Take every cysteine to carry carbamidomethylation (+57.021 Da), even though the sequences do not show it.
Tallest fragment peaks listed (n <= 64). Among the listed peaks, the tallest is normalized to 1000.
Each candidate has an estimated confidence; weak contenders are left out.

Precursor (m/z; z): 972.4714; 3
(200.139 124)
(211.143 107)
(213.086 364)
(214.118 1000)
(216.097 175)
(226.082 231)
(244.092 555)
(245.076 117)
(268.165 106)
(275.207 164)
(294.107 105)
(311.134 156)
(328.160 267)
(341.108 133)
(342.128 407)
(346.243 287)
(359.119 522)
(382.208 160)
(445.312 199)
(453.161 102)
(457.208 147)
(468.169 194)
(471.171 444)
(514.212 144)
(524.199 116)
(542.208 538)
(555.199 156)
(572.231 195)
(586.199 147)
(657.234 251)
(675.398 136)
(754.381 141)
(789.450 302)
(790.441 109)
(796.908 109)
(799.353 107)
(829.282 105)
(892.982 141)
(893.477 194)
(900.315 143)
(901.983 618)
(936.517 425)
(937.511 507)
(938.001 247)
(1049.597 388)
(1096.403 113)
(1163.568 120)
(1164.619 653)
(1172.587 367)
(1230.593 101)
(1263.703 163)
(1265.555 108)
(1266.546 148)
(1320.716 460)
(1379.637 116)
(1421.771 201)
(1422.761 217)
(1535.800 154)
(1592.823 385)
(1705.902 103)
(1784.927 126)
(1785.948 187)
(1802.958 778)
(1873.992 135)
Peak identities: 200.139 int(AK) | 211.143 int(PL) | 213.086 int(DP) | 214.118 b2 | 216.097 int(NT) | 226.082 int(NE-18) | 244.092 int(NE) | 245.076 int(ED) | 268.165 int(PLG) | 275.207 y2 | 311.134 b3-17 | 328.160 b3 | 341.108 int(NED-18) | 342.128 int(EDP) | 346.243 y3 | 359.119 int(NED) | 382.208 int(PLGN) | 445.312 y4 | 457.208 b4 | 471.171 int(PDEE) | 542.208 int(PDEEA) | 555.199 b5-17 | 572.231 b5 | 675.398 y6 | 789.450 y7 | 796.908 y15(2+) | 892.982 y17-18(2+) | 893.477 y17-17(2+) | 901.983 y17(2+) | 936.517 y8 | 937.511 y18(2+) | 1049.597 y9 | 1096.403 b10-17 | 1163.568 y22-18(2+) | 1164.619 y10 | 1172.587 y22(2+) | 1263.703 y11 | 1320.716 y12 | 1421.771 y13 | 1535.800 y14 | 1592.823 y15 | 1705.902 y16 | 1784.927 y17-18 | 1785.948 y17-17 | 1802.958 y17 | 1873.992 y18
Shortlist:
  NVNEDPDEEAPLGNTGVDLFNTEVAKK | 0.99
PTMs: none
Chemical formula: C124H195N33O48
Calculated monoisotopic mass: 2914.3832 Da
Error: +3.1 ppm
Intensity explained: 84%
From protein: Ferric reductase (FRE3, B7G812)
Location: 198-224
Species: Phaeodactylum tricornutum
Stretches of unproven order: N1-V2, P6-E9, T22-E23

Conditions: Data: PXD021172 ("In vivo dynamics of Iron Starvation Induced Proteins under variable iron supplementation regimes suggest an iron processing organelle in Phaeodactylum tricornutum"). The sample comes from Phaeodactylum tricornutum. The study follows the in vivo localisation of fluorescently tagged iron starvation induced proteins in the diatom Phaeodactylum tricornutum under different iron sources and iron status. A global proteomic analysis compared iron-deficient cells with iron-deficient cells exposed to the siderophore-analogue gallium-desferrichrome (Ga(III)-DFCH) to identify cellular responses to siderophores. Conditions of this sample: material: cells. The protein sample was treated with trypsin for digestion. Tandem mass spectra were obtained on Q Exactive Plus.